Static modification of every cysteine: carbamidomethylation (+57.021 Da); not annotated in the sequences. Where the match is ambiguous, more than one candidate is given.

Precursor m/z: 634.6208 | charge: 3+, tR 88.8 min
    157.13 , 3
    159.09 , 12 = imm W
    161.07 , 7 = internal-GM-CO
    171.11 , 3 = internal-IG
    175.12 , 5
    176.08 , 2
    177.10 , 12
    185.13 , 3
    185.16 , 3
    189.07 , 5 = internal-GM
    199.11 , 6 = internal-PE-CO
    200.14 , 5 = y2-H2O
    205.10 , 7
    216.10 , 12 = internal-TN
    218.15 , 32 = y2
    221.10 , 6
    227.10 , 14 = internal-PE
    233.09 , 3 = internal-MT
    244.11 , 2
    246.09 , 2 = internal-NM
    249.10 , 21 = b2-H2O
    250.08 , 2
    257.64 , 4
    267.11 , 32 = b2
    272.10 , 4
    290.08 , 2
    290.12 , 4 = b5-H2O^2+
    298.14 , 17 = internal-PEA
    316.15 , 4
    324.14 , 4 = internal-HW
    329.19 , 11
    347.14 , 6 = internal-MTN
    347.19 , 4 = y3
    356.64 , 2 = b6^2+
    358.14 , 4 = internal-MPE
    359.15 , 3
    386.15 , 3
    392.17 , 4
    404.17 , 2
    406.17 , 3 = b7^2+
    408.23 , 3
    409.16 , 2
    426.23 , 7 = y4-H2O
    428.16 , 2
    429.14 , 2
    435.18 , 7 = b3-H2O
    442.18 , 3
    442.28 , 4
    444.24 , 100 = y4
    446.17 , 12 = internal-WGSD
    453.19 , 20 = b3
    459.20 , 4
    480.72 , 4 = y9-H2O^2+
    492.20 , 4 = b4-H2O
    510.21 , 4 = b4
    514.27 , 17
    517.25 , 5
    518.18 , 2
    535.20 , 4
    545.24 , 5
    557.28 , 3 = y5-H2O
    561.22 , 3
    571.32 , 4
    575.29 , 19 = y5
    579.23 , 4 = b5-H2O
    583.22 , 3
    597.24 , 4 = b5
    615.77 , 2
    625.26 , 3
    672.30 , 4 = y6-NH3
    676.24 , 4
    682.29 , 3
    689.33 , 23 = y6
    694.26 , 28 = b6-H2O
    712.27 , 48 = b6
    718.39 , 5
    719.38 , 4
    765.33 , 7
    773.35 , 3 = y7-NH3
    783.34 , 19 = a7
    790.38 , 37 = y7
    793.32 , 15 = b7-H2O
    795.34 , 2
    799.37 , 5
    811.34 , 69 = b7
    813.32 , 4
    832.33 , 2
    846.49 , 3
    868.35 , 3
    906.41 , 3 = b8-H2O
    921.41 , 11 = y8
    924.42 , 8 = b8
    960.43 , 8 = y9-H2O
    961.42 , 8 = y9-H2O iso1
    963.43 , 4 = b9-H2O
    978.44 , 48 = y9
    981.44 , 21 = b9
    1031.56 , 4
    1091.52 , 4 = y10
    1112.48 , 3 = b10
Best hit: EHWGSDVIGMTNMPEAK 99%
Calculated monoisotopic mass: 1900.8448 Da
Explained intensity: 79%
Bond coverage: 14 of 16
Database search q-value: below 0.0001
Protein match: S-methyl-5'-thioadenosine phosphorylase (mtaP, Q5LNZ2)
Precursor neutral mass: 1900.841 Da

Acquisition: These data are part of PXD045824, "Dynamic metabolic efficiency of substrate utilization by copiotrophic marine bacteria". Species listed for the study: Alteromonas macleodii and Ruegeria pomeroyi DSS-3. Recorded for this sample: strain: DSS-3; material: cells; medium: acetate. The enzyme used for digestion was trypsin. Instrument | Orbitrap Fusion.